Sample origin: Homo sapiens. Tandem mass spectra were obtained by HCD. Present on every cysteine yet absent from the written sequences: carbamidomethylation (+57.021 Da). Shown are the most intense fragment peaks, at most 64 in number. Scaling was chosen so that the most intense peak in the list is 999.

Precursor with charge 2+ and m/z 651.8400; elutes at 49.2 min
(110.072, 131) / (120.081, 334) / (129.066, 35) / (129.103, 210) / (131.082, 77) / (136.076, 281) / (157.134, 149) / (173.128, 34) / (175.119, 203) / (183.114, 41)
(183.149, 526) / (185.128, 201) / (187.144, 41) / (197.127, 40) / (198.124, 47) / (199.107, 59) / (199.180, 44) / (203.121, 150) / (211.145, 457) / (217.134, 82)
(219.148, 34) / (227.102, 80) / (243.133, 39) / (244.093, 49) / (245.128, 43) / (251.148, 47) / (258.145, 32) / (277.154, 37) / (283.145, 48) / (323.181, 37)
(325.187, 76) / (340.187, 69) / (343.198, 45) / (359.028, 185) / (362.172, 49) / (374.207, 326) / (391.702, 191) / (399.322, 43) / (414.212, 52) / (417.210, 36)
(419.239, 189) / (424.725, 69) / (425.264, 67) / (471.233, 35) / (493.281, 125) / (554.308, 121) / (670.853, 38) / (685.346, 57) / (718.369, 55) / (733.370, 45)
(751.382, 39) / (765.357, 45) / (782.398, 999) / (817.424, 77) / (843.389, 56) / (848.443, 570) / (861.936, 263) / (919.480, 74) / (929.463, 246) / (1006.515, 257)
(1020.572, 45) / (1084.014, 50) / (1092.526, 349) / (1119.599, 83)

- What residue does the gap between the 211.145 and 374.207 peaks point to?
  The separation is 163.062, consistent with tyrosine (Y) at residue mass 163.063.

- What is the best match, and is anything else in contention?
  PLYFPMELHR (90%)

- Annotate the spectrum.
  imm(H) (110.072), imm(F) (120.081), imm(Y) (136.076), y1 (175.119), a2 (183.149), b2 (211.145), internal FP-CO (217.134), internal EL (243.133), internal FP (245.128), internal LH (251.148), internal LY (277.154), b3 (374.207), y6 2+ (391.702), y3 (425.264), y4 (554.308), y5 (685.346), y6 (782.398), y7 (929.463), y8 (1092.526)

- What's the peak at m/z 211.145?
  Identity of m/z 211.145: b2 - the first 2 residues (PL), charge 1+.

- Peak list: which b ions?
  b2 and b3.

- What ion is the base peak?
  m/z 782.398 is y6: the last 6 residues (PMELHR), charge 1+.

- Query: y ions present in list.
  y1, y3, y4, y5, y6, y7 and y8.